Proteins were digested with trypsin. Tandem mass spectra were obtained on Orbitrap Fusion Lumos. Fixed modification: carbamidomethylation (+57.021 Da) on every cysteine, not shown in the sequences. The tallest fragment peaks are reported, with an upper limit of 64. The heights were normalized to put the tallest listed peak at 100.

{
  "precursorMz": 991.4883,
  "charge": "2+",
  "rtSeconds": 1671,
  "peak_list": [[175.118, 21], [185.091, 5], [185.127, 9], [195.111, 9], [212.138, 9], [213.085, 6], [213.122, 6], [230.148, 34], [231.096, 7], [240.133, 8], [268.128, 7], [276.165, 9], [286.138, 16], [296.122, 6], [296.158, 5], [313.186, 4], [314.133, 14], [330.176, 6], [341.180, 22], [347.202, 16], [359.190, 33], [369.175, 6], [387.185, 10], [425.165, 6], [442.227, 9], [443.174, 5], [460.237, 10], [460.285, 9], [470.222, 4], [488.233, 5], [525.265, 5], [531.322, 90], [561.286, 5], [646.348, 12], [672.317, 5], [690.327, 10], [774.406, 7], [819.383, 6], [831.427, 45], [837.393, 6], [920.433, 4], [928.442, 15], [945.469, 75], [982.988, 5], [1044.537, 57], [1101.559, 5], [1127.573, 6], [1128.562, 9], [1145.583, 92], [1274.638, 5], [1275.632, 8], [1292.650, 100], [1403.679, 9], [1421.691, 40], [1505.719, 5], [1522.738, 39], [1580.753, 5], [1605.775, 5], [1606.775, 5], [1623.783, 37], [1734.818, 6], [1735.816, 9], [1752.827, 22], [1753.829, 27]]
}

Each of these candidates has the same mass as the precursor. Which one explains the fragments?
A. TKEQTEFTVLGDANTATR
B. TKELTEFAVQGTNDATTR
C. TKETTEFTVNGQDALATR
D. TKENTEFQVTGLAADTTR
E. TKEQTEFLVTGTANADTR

C (TKETTEFTVNGQDALATR). b and y ions matched to peaks: 7 for A, 7 for B, 22 for C, 7 for D and 6 for E.

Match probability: 99%
Assignments: y1 at 175.118, AL internal at 185.127, b2-H2O at 212.138, ET-H2O internal at 213.085, b2-NH3 at 213.122, b2 at 230.148, ET internal at 231.096, y2 at 276.165, y3-NH3 at 330.176, b3-H2O at 341.180, y3 at 347.202, b3 at 359.190, b4-H2O at 442.227, b4 at 460.237, y4 at 460.285, y5 at 531.322, b5 at 561.286, y6 at 646.348, b6-H2O at 672.317, b6 at 690.327, y7 at 774.406, b7-H2O at 819.383, y8 at 831.427, b7 at 837.393, b8-H2O at 920.433, y9-NH3 at 928.442, y9 at 945.469, y10 at 1044.537, y11-H2O at 1127.573, y11-NH3 at 1128.562, y11 at 1145.583, y12-H2O at 1274.638, y12-NH3 at 1275.632, y12 at 1292.650, y13-H2O at 1403.679, y13 at 1421.691, y14-NH3 at 1505.719, y14 at 1522.738, y15-H2O at 1605.775, y15-NH3 at 1606.775, y15 at 1623.783, y16-H2O at 1734.818, y16-NH3 at 1735.816, y16 at 1752.827, y16 isotope at 1753.829